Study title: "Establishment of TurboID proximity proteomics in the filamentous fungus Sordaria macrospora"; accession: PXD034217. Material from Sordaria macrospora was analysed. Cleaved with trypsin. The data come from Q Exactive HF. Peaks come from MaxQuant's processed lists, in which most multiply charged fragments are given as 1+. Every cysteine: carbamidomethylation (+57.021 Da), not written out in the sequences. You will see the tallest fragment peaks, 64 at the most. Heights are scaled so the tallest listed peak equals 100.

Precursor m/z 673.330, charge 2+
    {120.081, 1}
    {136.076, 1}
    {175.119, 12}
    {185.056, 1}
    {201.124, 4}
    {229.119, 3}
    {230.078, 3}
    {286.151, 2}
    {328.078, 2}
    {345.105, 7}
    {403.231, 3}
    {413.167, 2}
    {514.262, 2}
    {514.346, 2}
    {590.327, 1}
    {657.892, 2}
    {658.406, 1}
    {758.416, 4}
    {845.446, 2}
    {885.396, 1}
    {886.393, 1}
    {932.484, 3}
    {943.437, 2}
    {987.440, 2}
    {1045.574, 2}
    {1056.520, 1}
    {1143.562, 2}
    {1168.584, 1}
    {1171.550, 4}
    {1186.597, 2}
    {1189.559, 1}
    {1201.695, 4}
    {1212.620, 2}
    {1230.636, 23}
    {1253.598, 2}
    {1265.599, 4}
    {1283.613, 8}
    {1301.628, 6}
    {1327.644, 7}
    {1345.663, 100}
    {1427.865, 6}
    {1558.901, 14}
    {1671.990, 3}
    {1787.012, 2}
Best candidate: unassigned
Neutral mass: 1344.645 Da